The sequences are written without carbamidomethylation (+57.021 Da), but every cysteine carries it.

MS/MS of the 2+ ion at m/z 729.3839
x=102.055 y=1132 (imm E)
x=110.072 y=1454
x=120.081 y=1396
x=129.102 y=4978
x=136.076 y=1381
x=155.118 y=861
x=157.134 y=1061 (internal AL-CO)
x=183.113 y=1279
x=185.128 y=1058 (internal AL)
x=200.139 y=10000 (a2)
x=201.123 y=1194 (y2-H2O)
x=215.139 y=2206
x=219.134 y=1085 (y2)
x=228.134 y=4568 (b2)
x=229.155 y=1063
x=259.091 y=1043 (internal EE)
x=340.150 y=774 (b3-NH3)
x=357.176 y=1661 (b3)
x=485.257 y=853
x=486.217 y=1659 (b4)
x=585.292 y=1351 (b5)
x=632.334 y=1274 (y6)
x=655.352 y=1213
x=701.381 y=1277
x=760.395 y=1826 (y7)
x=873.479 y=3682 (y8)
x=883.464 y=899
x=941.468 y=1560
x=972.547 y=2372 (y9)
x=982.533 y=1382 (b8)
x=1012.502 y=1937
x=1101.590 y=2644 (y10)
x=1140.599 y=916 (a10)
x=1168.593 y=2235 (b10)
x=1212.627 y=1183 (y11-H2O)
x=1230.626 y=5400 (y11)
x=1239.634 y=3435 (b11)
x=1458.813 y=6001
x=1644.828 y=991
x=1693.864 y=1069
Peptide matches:
1. NIEEVLQRGEALS (high, 99%)
Modifications: none
Formula: C61H104N18O23
Calculated monoisotopic mass: 1456.7522 Da
Mass error: +0.7 ppm
Backbone bonds with an ion: 9 of 12
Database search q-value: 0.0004
Protein: Vesicle-trafficking protein SEC22b (Sec22b, O08547)
Position in protein: 152-164
Protein's organism: Mus musculus
Measured neutral mass: 1456.753 Da

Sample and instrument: Species: Mus musculus. No protease was used to prepare these peptides. Tandem mass spectra were obtained on Q Exactive.